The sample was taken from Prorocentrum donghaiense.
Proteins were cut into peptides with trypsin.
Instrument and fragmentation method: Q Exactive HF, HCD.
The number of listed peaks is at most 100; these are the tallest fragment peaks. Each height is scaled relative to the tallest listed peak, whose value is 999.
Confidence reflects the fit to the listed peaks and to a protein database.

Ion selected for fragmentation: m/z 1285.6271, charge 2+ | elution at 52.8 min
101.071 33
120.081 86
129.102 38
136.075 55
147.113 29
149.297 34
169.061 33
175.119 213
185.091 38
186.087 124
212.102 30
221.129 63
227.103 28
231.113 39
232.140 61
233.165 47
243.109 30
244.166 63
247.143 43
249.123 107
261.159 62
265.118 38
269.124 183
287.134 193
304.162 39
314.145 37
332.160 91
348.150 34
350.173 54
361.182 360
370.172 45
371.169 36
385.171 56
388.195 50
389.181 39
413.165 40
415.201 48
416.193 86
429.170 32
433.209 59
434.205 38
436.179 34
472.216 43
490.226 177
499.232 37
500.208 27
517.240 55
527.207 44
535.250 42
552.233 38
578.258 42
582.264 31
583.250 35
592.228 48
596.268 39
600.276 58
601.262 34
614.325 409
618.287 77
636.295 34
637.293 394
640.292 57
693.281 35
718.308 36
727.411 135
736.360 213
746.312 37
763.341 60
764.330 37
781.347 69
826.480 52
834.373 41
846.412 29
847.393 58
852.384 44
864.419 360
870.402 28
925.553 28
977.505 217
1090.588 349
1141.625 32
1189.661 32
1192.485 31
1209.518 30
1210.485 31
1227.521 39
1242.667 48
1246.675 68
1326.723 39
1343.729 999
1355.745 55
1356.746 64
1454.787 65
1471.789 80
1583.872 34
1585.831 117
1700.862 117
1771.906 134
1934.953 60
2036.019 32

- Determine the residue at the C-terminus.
  R, that is, arginine.

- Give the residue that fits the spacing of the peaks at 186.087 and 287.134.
  Observed difference: 101.047. Matching residue: threonine (T). Residue mass: 101.048.

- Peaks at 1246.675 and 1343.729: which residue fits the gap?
  Spacing 97.054 -> proline (P), residue mass 97.053.

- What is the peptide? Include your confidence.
  GQTFTTYADNQPGVLIQVFEGER 0.99

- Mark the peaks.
  101.071 -> Imm-Q, 120.081 -> Imm-F, 136.075 -> Imm-Y, 169.061 -> b2-NH3, 175.119 -> y1, 186.087 -> b2, 221.129 -> internal-TF-CO, 231.113 -> internal-TF-H2O, 243.109 -> internal-NQ, 247.143 -> internal-VF, 249.123 -> internal-TF, 265.118 -> internal-TY, 269.124 -> b3-H2O, 287.134 -> b3, 304.162 -> y2, 332.160 -> internal-TFT-H2O, 350.173 -> internal-TFT, 361.182 -> y3, 416.193 -> b4-H2O, 429.170 -> internal-ADNQ, 433.209 -> internal-VFEG, 434.205 -> b4, 472.216 -> y4-H2O, 490.226 -> y4, 517.240 -> b5-H2O, 535.250 -> b5, 618.287 -> b6-H2O, 636.295 -> b6, 637.293 -> y5, 736.360 -> y6, 781.347 -> b7-H2O, 846.412 -> y7-H2O, 847.393 -> y7-NH3, 852.384 -> b8-H2O, 864.419 -> y7, 870.402 -> b8, 977.505 -> y8, 1090.588 -> y9, 1189.661 -> y10, 1209.518 -> b11-H2O, 1210.485 -> b11-NH3, 1227.521 -> b11, 1246.675 -> y11, 1343.729 -> y12, 1471.789 -> y13, 1585.831 -> y14, 1700.862 -> y15, 1771.906 -> y16, 1934.953 -> y17, 2036.019 -> y18